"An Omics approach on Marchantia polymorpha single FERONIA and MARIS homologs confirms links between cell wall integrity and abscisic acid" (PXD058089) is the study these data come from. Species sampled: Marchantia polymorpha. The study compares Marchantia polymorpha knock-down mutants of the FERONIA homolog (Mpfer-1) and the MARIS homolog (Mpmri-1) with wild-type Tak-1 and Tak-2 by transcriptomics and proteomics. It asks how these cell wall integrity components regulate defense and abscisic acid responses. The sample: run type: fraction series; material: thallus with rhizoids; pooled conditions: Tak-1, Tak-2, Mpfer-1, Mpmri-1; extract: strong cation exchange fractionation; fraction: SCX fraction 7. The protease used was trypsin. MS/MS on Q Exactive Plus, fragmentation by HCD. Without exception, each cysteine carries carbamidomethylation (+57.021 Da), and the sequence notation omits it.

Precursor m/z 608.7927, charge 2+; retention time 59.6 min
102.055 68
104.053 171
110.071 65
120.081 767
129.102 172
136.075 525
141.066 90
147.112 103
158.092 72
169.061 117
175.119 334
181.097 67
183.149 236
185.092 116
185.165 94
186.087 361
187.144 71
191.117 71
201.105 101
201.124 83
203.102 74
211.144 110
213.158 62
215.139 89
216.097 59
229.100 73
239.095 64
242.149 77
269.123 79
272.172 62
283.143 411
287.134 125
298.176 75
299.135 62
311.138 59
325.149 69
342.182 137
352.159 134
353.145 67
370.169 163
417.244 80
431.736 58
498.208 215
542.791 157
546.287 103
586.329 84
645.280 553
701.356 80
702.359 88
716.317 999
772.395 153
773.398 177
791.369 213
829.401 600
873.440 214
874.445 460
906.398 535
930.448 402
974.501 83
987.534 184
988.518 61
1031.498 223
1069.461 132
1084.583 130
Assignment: ANTTLAFYCR
Posterior probability: 0.99
Modified residues: only the fixed ones
Formula: C53H81N15O16S
Share of listed intensity explained: 55%
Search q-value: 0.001
Protein match: Ribulose bisphosphate carboxylase large chain (rbcL, X2KVH6)
Location: 276-285
Organism: Marchantia polymorpha
Measured neutral mass: 1215.571 Da
Order taken from the database: A1-N2, Y8-C9
Fragment assignments: 120.081 is imm F, 136.075 is imm Y, 158.092 is a2, 169.061 is b2-NH3, 175.119 is y1, 185.092 is internal TT-H2O, 186.087 is b2, 187.144 is internal TL-CO, 203.102 is internal TT, 215.139 is internal TL, 216.097 is internal NT, 269.123 is b3-H2O, 283.143 is internal FY-CO, 287.134 is b3, 311.138 is internal FY, 370.169 is b4-H2O, 498.208 is y3, 645.280 is y4, 701.356 is b7-H2O, 716.317 is y5, 829.401 is y6, 930.448 is y7, 1031.498 is y8